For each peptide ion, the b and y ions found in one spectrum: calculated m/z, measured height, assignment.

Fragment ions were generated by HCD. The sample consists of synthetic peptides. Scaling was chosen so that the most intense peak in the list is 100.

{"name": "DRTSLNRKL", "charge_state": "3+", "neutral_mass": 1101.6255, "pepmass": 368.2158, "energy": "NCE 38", "mass": [460.215, 530.341, 272.135, 373.183, 416.298, 260.197, 422.225, 132.102, 643.425, 573.299, 486.273, 687.342, 730.457, 265.674, 322.216, 365.732], "ab": [100, 93, 47, 37, 20, 16, 16, 14, 13, 12, 10, 6, 4, 3, 2, 2], "label": ["b4", "y4", "b2", "b3", "y3", "y2", "b7 2+", "y1", "y5", "b5", "b8 2+", "b6", "y6", "y4 2+", "y5 2+", "y6 2+"]}

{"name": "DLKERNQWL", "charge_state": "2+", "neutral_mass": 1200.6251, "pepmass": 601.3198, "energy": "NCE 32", "mass": [845.426, 487.264, 973.521, 884.458, 543.806, 716.384, 535.773, 442.733, 318.181, 756.400, 229.118, 132.102, 486.256, 642.357, 378.704, 1070.538, 357.213], "ab": [100, 75, 68, 64, 33, 33, 26, 25, 23, 17, 14, 12, 9, 9, 7, 6, 3], "label": ["y6", "y7 2+", "y7", "b7", "y8 2+", "y5", "b8 2+", "b7 2+", "y2", "b6", "b2", "y1", "b4", "b5", "b6 2+", "b8", "b3"]}

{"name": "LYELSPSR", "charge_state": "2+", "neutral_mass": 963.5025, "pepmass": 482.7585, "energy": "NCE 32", "mass": [688.362, 559.320, 446.236, 851.426, 277.155, 175.119, 359.204, 406.197, 262.151], "ab": [100, 49, 32, 28, 21, 14, 14, 8, 3], "label": ["y6", "y5", "y4", "y7", "b2", "y1", "y3", "b3", "y2"]}

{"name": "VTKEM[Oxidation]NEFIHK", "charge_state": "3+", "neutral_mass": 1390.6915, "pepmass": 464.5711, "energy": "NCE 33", "mass": [646.819, 284.172, 596.295, 1063.488, 544.324, 147.113, 397.256, 201.123, 934.445, 787.410, 532.247, 673.367, 719.339, 848.382, 272.666, 467.726, 605.296], "ab": [100, 70, 42, 34, 30, 23, 18, 14, 12, 11, 10, 10, 2, 2, 1, 1, 1], "label": ["y10 2+", "y2", "y9 2+", "y8", "y4", "y1", "y3", "b2", "y7", "y6", "y8 2+", "y5", "b6", "b7", "y4 2+", "y7 2+", "b5"]}

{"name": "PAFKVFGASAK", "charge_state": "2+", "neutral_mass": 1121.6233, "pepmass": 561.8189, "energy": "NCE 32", "mass": [679.377, 169.097, 580.309, 954.541, 807.472, 147.113, 1025.578, 316.166, 433.241, 477.774, 513.293, 305.182, 218.150, 444.261, 543.329, 404.240, 905.488, 818.456, 976.525, 747.419, 376.219], "ab": [100, 98, 80, 70, 65, 45, 35, 33, 33, 27, 24, 21, 19, 19, 19, 15, 11, 8, 8, 5, 4], "label": ["y7", "b2", "y6", "y9", "y8", "y1", "y10", "b3", "y5", "y9 2+", "y10 2+", "y3", "y2", "b4", "b5", "y8 2+", "b9", "b8", "b10", "b7", "y4"]}